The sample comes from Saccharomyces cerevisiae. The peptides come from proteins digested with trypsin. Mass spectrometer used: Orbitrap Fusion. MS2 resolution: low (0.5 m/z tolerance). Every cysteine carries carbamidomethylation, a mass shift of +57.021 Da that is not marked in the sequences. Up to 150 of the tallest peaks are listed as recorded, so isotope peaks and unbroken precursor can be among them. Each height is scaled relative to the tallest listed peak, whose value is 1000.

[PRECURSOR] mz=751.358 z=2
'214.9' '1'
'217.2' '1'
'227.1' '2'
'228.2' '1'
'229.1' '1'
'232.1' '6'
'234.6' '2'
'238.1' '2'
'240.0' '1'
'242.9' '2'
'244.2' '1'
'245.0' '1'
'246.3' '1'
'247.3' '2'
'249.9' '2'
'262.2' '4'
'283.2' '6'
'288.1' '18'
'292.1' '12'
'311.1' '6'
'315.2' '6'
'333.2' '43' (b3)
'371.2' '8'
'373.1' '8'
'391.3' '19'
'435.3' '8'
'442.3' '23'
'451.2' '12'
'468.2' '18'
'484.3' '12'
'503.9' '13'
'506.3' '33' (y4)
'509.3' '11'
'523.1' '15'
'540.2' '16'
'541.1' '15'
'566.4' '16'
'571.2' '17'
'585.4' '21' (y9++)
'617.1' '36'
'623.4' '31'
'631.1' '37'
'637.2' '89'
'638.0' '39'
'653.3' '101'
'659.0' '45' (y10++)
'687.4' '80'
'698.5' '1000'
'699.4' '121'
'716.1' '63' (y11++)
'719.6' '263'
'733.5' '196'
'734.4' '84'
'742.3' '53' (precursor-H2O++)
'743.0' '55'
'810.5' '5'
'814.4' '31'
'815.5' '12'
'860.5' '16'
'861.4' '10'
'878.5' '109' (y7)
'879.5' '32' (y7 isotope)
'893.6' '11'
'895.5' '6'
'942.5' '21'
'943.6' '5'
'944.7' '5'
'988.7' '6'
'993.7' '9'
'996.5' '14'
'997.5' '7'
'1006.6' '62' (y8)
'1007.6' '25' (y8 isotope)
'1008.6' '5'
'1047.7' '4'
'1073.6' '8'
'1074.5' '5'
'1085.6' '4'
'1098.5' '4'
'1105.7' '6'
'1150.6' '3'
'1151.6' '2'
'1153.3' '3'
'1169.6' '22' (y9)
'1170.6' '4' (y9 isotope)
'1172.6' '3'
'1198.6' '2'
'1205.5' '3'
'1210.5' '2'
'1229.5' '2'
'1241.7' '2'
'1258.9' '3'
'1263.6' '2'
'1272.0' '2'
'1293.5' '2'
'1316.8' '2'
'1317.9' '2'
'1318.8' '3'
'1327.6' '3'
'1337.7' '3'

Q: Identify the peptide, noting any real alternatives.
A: ANFYKENEAM(ox)LR - secure